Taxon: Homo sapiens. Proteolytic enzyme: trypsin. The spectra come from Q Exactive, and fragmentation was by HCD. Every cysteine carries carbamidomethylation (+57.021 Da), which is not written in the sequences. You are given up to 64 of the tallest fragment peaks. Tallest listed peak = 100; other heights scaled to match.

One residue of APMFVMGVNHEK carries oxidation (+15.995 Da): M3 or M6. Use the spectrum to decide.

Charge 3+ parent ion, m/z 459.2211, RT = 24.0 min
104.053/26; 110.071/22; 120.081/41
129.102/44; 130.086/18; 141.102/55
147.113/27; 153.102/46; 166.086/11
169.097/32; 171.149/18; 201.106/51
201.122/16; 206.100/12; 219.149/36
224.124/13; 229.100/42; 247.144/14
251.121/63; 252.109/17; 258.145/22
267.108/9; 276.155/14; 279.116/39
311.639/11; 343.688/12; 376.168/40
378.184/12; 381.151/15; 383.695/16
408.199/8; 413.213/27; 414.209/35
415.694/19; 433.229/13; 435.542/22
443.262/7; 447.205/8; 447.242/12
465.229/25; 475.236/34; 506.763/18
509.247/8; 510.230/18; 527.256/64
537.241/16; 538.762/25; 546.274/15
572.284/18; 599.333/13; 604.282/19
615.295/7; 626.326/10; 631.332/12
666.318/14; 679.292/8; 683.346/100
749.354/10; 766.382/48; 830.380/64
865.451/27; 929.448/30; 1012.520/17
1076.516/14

The site turns out to be M6: APMFVM(+15.99)GVNHEK. y8++ at 465.229, y7 at 830.380 and y8 at 929.448: consistent with M6, not with M3.

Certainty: 0.99
Assignments: 147.113 is y1 | 276.155 is y2 | 413.213 is y3 | 527.256 is y4 | 626.326 is y5 | 683.346 is y6 | 830.380 is y7 | 415.694 is y7++ | 929.448 is y8 | 465.229 is y8++ | 1076.516 is y9 | 538.762 is y9++ | 604.282 is y10++ | 435.542 is y11+++ | 169.097 is b2 | 447.205 is b4 | 546.274 is b5 | 129.102 is y1-H2O | 130.086 is y1-NH3 | 258.145 is y2-H2O | 509.247 is y4-H2O | 510.230 is y4-NH3 | 666.318 is y6-NH3 | 766.382 is y7-CH4SO | 383.695 is y7-CH4SO++ | 865.451 is y8-CH4SO | 433.229 is y8-CH4SO++ | 1012.520 is y9-CH4SO | 506.763 is y9-CH4SO++ | 572.284 is y10-CH4SO++ | 141.102 is a2 | 201.106 is internal PM-CO | 219.149 is internal FV-CO | 229.100 is internal PM | 247.144 is internal FV | 251.121 is internal MF-CO | 252.109 is internal NH | 267.108 is internal HE | 279.116 is internal MF | 376.168 is internal PMF | 378.184 is internal MFV | 381.151 is internal NHE | 408.199 is internal GVNH | 475.236 is internal PMFV | 679.292 is internal PMFVM(+15.99)G | 104.053 is M immonium | 110.071 is H immonium | 120.081 is F immonium